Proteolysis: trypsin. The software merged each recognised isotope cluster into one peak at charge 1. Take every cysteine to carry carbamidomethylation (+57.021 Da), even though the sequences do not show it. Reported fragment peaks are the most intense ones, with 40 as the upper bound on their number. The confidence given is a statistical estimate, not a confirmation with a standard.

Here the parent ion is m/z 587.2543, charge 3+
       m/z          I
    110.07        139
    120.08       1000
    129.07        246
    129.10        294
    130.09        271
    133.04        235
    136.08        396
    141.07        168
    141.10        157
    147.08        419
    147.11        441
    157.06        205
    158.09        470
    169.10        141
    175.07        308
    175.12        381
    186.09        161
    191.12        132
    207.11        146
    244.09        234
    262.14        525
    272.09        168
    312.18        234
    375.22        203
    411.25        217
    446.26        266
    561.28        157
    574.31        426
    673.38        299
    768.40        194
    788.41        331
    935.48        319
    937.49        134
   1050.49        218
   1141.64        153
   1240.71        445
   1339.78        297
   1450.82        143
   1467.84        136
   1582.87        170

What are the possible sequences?
* NACGSGYDFDVYVHR (firm, 99%)

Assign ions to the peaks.
175.12 (y1+) | 312.18 (y2+) | 411.25 (y3+) | 574.31 (y4+) | 673.38 (y5+) | 788.41 (y6+) | 935.48 (y7+) | 1050.49 (y8+) | 186.09 (b2+) | 158.09 (a2+) | 110.07 (H immonium) | 120.08 (F immonium) | 133.04 (C(cam) immonium) | 136.08 (Y immonium)

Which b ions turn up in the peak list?
b2.

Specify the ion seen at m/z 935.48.
What appears at m/z 935.48 is y7+, namely the last 7 residues (FDVYVHR), charge 1+.

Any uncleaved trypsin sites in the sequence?
Missed cleavages: none.

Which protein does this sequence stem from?
NADH dehydrogenase [ubiquinone] flavoprotein 1, mitochondrial (LOC118281852, A0A9R0DRT6, Spodoptera frugiperda), residues 201 to 215; the same sequence is also encoded elsewhere (other genes: 1).